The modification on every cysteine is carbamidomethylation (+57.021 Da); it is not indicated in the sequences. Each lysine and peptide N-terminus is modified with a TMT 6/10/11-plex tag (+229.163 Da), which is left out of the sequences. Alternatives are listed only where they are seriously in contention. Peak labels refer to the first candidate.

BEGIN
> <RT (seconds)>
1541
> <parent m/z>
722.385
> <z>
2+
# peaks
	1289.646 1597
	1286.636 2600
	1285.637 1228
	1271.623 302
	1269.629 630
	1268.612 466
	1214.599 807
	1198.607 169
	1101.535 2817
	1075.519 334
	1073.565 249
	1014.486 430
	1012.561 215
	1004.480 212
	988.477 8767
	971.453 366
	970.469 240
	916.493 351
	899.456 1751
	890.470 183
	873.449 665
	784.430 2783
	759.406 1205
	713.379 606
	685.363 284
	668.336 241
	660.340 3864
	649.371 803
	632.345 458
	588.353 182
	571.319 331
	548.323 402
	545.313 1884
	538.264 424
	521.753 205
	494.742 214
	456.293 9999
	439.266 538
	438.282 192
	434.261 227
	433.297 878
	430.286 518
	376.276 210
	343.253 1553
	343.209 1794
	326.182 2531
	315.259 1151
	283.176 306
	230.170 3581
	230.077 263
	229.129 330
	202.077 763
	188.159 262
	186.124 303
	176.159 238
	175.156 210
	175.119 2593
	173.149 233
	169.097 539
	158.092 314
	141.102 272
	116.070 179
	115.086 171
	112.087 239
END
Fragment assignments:
  175.119 y1
  343.209 y3
  456.293 y4
  571.319 y5
  685.363 y6
  784.430 y7
  899.456 y8
  1014.486 y9
  343.253 b1
  430.286 b2
  545.313 b3
  660.340 b4
  759.406 b5
  873.449 b6
  988.477 b7
  1198.607 b9
  158.092 y1-NH3
  229.129 y2-NH3
  326.182 y3-NH3
  438.282 y4-H2O
  439.266 y4-NH3
  668.336 y6-NH3
  970.469 b7-H2O
  971.453 b7-NH3
  315.259 a1
  632.345 a4
  713.379 p-H2O++
  141.102 PA-CO internal
  169.097 PA internal
  230.077 ND internal
  112.087 imm. R-NH3
  230.170 whole tag
Assignment: LSDDVNDLPAR
Confidence in the match: very high, 99%
Mods: only the fixed ones | Chemical formula: C58[13C]4H103N16[15N]O22 | Calculated monoisotopic mass: 1442.7568 Da | Backbone bonds with an ion: 10 of 10 | Precursor neutral mass: 1442.755 Da

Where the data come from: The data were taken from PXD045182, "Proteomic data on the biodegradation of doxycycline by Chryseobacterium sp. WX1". Species sampled: Chryseobacterium sp. P567. The sample: strain: WX1; material: cells; time: 24 h; medium: doxycycline degradation medium. The digesting enzyme was trypsin. How were the spectra acquired? On Orbitrap Exploris 480, using HCD.